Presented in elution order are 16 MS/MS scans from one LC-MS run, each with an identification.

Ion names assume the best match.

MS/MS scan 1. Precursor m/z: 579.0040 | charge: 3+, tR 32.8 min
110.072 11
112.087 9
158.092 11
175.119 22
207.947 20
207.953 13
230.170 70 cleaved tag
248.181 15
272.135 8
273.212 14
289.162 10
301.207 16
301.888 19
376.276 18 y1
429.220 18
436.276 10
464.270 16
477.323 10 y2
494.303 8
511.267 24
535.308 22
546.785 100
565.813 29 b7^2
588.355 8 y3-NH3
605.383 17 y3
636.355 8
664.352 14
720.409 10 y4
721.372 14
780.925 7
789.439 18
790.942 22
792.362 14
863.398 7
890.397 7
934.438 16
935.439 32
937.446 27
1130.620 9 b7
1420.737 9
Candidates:
1) (tmt)-K(tmt)GEGGQN(deam)QTK(tmt): 85%
Elemental formula: C65[13C]12H130N17[15N]3O24
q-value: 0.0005
Species: Mus musculus
Observed mass: 1733.990 Da

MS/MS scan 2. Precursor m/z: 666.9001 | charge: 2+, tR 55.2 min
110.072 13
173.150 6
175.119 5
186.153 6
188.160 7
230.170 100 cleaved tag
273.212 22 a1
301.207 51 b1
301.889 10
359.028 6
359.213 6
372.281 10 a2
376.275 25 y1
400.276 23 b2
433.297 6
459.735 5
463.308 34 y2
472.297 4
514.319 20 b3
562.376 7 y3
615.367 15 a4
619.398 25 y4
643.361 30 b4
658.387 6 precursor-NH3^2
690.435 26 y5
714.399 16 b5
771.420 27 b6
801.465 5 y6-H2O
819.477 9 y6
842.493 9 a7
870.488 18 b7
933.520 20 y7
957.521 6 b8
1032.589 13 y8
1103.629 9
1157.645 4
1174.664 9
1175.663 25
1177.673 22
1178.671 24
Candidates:
1) (tmt)-AVNEAGVSK(tmt): 99%
Elemental formula: C52[13C]8H103N13[15N]2O18
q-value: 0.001
Species: Mus musculus
Observed mass: 1331.786 Da

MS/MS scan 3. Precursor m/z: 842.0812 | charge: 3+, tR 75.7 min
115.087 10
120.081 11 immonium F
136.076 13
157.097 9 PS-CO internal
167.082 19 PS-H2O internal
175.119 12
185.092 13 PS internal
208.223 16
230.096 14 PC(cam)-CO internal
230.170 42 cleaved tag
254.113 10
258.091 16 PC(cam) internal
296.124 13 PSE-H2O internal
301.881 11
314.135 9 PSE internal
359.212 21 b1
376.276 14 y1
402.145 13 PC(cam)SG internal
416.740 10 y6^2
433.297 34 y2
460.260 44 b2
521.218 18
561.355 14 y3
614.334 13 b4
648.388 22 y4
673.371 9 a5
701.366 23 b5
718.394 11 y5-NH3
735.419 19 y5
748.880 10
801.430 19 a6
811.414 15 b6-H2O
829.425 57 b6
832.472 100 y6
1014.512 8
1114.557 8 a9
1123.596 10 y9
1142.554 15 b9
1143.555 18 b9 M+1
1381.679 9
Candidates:
1) (tmt)-ETPGSQPSEPC(cam)SGFPSSQGK(tmt) with an M+2 precursor: 99%
Elemental formula: C101[13C]8H170N26[15N]2O38S
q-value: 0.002
Species: Mus musculus
Observed mass: 2523.222 Da (M+2 peak)

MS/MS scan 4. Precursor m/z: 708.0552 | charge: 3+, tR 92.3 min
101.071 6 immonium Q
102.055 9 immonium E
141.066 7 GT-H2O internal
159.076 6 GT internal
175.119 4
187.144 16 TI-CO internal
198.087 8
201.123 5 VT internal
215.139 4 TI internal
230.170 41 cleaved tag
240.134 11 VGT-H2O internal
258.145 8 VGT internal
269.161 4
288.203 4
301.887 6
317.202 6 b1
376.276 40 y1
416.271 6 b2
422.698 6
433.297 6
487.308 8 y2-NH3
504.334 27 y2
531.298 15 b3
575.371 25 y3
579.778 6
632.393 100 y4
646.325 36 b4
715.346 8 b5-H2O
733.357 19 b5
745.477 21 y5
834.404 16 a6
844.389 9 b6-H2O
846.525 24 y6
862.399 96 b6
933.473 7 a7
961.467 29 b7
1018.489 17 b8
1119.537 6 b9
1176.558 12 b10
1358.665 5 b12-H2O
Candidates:
1) (tmt)-SVDDSEVGTGVTIGAQK(tmt) with an M+1 precursor: 99%
Elemental formula: C84[13C]8H155N21[15N]2O33
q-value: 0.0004
Species: Mus musculus
Observed mass: 2121.144 Da (M+1 peak)

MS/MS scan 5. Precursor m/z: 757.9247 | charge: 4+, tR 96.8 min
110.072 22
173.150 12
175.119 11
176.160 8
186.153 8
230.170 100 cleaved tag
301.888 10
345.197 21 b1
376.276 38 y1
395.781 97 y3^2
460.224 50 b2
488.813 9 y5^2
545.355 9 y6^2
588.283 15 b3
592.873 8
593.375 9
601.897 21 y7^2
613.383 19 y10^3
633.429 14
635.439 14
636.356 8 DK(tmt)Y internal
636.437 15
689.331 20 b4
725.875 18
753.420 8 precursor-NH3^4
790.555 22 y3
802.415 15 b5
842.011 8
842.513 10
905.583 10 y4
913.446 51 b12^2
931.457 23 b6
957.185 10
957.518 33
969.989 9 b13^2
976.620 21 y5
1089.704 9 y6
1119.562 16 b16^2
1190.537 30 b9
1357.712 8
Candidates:
1) (tmt)-DDQTLESGDK(tmt)YDIIADGK(tmt)K(tmt) with an M+1 precursor: 99%
Elemental formula: C121[13C]16H223N27[15N]4O44
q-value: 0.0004
Species: Mus musculus
Observed mass: 3027.670 Da (M+1 peak)

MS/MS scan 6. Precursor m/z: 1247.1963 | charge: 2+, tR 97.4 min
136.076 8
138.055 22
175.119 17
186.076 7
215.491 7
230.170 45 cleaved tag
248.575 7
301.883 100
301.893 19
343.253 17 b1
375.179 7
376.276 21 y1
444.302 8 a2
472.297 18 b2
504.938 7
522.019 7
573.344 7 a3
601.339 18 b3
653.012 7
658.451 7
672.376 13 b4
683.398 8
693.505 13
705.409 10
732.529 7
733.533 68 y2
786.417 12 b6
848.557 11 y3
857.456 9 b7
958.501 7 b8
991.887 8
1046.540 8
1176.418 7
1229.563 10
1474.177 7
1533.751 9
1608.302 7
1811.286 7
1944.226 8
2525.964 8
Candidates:
1) (tmt)-LEEAGGATSVQIEMN(deam)K(tmt)K(tmt): 90%
Elemental formula: C99[13C]12H188N23[15N]3O35S
Observed mass: 2492.378 Da

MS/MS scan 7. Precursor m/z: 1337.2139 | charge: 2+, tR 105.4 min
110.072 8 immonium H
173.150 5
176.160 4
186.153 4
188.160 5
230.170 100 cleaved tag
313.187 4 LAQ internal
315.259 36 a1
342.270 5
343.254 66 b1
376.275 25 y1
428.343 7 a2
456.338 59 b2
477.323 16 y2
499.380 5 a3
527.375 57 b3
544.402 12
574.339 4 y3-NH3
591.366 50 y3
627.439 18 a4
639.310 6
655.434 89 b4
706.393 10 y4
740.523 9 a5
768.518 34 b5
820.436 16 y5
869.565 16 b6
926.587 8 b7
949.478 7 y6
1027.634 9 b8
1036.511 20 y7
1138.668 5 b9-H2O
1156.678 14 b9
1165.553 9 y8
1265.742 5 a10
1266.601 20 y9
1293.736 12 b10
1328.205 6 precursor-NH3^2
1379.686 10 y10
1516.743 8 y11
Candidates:
1) (tmt)-ILAQITGTEHLTESENDNTK(tmt) with an M+1 precursor: 99%
Elemental formula: C108[13C]8H192N28[15N]2O41
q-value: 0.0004
Species: Mus musculus
Observed mass: 2672.413 Da (M+1 peak)

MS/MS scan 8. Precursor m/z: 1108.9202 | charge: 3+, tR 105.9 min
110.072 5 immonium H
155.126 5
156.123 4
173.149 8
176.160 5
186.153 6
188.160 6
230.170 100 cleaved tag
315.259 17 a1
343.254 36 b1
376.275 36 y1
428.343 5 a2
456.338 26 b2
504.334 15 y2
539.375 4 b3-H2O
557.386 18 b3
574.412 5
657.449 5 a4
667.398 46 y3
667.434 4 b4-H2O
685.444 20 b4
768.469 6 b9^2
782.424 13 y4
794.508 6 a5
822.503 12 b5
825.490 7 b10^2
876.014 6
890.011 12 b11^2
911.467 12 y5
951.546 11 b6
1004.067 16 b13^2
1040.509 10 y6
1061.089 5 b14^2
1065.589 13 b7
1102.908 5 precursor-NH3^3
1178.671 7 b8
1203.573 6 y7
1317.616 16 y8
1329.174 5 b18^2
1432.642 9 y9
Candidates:
1) (tmt)-LLTQHENIK(tmt)NEIDNYEEDYQK(tmt) with an M+1 precursor: 99%
Elemental formula: C138[13C]12H234N33[15N]3O48
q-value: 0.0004
Species: Mus musculus
Observed mass: 3323.739 Da (M+1 peak)

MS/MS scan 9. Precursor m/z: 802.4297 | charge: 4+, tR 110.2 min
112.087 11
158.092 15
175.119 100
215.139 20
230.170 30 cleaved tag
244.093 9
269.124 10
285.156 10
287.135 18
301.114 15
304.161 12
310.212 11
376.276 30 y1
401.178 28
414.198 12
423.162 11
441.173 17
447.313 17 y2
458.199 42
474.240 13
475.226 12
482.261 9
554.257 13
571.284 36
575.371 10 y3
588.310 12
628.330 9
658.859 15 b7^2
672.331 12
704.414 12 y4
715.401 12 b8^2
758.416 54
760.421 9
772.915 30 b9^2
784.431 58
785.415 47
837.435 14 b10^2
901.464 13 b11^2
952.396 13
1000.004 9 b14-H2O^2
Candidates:
1) (tmt)-VK(tmt)DQEEELDEQAGSIQMLEQAK(tmt) with an M+1 precursor: 90%
Elemental formula: C128[13C]12H232N31[15N]3O48S
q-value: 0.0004
Species: Mus musculus
Observed mass: 3205.690 Da (M+1 peak)

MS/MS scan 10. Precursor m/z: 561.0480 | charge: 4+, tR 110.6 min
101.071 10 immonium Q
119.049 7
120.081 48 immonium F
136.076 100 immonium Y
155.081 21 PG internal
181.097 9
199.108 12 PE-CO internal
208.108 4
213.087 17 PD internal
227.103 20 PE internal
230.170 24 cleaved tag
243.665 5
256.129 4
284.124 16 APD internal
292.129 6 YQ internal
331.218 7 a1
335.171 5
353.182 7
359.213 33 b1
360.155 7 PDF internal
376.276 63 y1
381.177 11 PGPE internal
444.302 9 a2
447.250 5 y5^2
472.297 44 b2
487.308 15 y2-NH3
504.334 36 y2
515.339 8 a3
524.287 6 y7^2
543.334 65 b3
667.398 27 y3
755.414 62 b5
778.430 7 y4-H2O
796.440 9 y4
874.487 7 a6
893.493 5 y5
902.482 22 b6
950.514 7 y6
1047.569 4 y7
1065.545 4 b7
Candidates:
1) (tmt)-ELAPDFYQPGPEYQK(tmt) with an M+1 precursor: 99%
Elemental formula: C99[13C]8H156N20[15N]2O30
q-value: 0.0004
Species: Mus musculus
Observed mass: 2240.163 Da (M+1 peak)

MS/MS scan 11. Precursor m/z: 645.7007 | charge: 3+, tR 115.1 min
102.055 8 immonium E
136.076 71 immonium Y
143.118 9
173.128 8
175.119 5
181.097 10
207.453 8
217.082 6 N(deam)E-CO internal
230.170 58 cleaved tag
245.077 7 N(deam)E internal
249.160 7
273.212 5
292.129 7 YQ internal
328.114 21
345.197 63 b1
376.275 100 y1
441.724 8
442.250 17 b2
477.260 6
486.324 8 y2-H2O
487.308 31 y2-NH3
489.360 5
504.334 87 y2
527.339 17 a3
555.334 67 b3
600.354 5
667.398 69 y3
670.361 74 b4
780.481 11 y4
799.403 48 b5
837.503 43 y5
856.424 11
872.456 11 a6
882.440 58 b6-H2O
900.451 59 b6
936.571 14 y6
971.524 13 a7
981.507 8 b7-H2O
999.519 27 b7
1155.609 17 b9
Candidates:
1) (tmt)-DPLN(deam)ETVVGLYQK(tmt): 99%
Elemental formula: C82[13C]8H145N17[15N]2O27
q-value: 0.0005
Observed mass: 1934.080 Da

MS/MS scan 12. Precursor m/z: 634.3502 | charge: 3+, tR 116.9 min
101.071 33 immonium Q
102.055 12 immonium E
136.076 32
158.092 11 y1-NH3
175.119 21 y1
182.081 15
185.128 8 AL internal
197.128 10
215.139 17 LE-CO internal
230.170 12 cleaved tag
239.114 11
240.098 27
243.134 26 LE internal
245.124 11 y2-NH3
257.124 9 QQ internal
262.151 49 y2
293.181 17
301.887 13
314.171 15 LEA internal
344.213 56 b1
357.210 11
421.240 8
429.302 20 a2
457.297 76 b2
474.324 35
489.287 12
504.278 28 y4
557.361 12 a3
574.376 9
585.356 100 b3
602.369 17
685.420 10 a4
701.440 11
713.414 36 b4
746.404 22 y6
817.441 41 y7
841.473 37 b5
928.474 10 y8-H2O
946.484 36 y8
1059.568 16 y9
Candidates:
1) (tmt)-NLQQQLEALELESR with an M+1 precursor: 99%
Elemental formula: C78[13C]4H139N22[15N]O28
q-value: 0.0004
Species: Mus musculus
Observed mass: 1900.029 Da (M+1 peak)

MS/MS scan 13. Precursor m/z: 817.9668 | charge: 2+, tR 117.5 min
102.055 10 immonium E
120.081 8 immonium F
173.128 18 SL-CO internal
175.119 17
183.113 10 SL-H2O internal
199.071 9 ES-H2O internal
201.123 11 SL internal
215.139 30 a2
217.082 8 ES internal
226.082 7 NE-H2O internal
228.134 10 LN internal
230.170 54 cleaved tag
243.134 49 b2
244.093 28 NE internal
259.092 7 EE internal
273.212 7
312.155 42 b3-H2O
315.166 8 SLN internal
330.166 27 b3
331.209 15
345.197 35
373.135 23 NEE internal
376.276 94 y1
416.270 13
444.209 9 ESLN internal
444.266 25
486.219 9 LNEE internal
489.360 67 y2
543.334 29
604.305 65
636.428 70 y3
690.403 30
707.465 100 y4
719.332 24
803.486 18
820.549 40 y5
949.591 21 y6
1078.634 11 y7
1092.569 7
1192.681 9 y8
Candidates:
1) IESLNEEIAFLK(tmt): 99%
Elemental formula: C72[13C]4H124N15[15N]O23
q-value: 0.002
Species: Mus musculus
Observed mass: 1633.919 Da

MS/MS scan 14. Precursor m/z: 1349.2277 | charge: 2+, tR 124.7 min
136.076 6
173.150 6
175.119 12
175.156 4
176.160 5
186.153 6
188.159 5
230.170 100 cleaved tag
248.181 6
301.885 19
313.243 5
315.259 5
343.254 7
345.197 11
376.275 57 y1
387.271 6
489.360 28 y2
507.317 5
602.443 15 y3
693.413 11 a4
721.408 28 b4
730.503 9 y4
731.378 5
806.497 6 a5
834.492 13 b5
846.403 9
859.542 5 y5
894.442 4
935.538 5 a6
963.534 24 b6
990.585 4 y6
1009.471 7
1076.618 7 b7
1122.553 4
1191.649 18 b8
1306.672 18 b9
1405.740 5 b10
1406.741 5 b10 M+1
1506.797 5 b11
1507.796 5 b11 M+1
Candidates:
1) SEFK(tmt)LELDDVTSNMEQIIK(tmt): 99%
Elemental formula: C113[13C]8H199N25[15N]2O39S
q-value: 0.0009
Observed mass: 2696.441 Da

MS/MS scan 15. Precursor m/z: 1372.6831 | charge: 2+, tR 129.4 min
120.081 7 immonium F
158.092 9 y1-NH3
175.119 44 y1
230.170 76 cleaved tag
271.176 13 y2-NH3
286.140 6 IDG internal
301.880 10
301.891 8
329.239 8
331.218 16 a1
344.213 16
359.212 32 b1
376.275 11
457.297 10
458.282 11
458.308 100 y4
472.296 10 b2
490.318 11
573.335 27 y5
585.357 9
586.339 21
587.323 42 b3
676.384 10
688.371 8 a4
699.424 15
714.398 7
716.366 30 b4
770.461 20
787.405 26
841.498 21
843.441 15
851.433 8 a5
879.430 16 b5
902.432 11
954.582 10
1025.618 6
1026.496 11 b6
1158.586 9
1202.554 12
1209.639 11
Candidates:
1) (tmt)-ELDEYFTQANDQMEIIDGLIR with an M+2 precursor: 90%
Elemental formula: C117[13C]4H189N28[15N]O41S
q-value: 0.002
Species: Mus musculus
Observed mass: 2743.352 Da (M+2 peak)

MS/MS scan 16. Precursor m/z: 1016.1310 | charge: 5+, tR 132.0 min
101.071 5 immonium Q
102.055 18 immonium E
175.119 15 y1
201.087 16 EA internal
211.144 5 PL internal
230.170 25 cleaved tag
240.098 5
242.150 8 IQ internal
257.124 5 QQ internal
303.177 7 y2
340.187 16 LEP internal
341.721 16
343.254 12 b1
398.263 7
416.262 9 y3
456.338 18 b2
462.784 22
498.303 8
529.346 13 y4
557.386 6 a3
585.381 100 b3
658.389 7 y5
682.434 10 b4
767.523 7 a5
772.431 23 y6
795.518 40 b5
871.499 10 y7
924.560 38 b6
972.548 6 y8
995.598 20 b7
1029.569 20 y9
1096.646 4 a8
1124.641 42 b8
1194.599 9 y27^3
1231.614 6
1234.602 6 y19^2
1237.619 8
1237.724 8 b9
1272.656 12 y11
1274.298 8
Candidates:
1) (tmt)-LLEPLEAEIQQGVNLK(tmt)EEDFNK(tmt)DMSEDNEGTVNELLQR with an M+2 precursor: 95%
Elemental formula: C210[13C]12H360N53[15N]3O76S
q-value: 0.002
Species: Mus musculus
Observed mass: 5075.619 Da (M+2 peak)

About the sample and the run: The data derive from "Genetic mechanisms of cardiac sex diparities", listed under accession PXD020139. Source organism: Mus musculus. Hearts lysed with or without subcellular fractionation, reduced (TCEP), alkylated (CAM), methanol/chloroform precipitated, trypsin digested, TMT 10-plex labelled (adult) or label-free (e9.5), StageTip or high-pH reversed-phase fractionated into 10 fractions, LC-MS/MS on Q Exactive HF. Sample details: material: heart; mixed conditions: sexes and strains or genotypes in one TMT set; fraction: 3. Protease used: trypsin. Spectra were acquired by HCD fragmentation; the instrument was Q Exactive HF.